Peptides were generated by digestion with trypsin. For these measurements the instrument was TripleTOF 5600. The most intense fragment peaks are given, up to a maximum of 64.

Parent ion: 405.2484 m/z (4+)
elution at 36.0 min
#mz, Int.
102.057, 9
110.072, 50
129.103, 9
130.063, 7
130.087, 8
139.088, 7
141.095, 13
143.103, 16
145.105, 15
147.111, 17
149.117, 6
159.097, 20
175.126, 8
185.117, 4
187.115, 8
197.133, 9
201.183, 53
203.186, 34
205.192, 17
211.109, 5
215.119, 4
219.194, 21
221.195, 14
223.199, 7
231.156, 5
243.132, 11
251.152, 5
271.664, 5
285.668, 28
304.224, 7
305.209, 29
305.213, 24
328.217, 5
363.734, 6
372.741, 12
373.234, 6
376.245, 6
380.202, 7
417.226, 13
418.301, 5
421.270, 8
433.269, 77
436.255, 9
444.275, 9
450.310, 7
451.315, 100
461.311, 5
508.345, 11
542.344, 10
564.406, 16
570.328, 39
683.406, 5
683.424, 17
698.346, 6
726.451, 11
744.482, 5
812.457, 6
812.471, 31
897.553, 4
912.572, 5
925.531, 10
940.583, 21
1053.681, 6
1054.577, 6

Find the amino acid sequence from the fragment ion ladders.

Neutral mass 1616.964 Da (precursor m/z 405.2484, 4+).

The b series is read from the N-terminus and starts from a proton (1.007):
b1 433.269: +432.262 = Q with the terminal +304.21
b2 570.328: +137.059 = H
b3 683.406: +113.078 = L/I
b4 812.457: +129.051 = E
b5 925.531: +113.074 = L/I
b6 1054.577: +129.046 = E
Subtracting water and the last b ion from MH+: 545.38 = a gap that fits K(+304.21) + L/I (order open)

From these steps alone: (itraq8)-QHLELE[gap 545.38]. I and L are not distinguished.

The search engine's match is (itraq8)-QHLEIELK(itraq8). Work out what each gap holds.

545.38 = LK(itraq8) (calculated 545.384)
The whole peptide comes to 1616.971 Da, against 1616.964 measured.

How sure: 0.99
Annotated peaks:
imm. H	110.072
b2²⁺	285.668
intact tag	305.213
b1	433.269
y1	451.315
y2	564.406
b2	570.328
b3	683.406
b4	812.457
b5	925.531
b6	1054.577